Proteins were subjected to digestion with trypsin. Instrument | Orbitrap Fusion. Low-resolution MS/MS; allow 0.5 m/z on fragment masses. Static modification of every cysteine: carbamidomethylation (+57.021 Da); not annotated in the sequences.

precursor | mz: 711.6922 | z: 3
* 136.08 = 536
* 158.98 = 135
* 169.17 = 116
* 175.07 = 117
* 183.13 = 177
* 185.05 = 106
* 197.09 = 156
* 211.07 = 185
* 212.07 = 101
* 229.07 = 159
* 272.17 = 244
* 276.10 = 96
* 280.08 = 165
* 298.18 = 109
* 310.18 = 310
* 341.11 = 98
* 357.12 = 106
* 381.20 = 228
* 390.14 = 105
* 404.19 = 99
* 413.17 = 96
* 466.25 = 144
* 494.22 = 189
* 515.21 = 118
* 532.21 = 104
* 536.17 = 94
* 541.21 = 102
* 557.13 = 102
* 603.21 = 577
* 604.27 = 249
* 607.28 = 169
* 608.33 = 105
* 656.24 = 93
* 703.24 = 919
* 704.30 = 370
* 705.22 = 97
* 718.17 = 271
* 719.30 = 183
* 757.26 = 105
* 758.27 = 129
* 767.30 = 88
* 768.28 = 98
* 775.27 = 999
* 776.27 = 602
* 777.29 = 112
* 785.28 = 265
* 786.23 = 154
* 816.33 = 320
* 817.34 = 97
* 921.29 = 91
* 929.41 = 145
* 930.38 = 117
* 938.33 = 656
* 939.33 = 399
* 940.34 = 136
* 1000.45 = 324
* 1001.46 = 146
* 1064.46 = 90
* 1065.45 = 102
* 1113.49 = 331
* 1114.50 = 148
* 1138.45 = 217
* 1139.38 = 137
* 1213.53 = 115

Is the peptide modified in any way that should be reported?
Modifications to report: none.

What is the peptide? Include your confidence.
WILQDEPISIYGDAQQTR
Estimated probability: 99%

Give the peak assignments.
136.08 immonium Y; 158.98 immonium W; 175.07 y1; 272.17 a2; 276.10 y2; 404.19 y3; 413.17 b3; 515.21 y4-NH3; 532.21 y4; 541.21 b4; 603.21 y5; 604.27 y5 isotope; 656.24 b5; 718.17 y6; 758.27 y7-NH3; 767.30 b6-H2O; 768.28 b6-NH3; 775.27 y7; 776.27 y7 isotope; 785.28 b6; 786.23 b6 isotope; 921.29 y8-NH3; 929.41 b16 2+; 938.33 y8; 939.33 y8 isotope; 1064.46 b9-H2O; 1138.45 y10; 1139.38 y10 isotope

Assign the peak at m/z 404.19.
At m/z 404.19: y3, corresponding to the last 3 residues (QTR), charge 1+.

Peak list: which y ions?
y1, y2, y3, y4, y5, y6, y7, y8 and y10.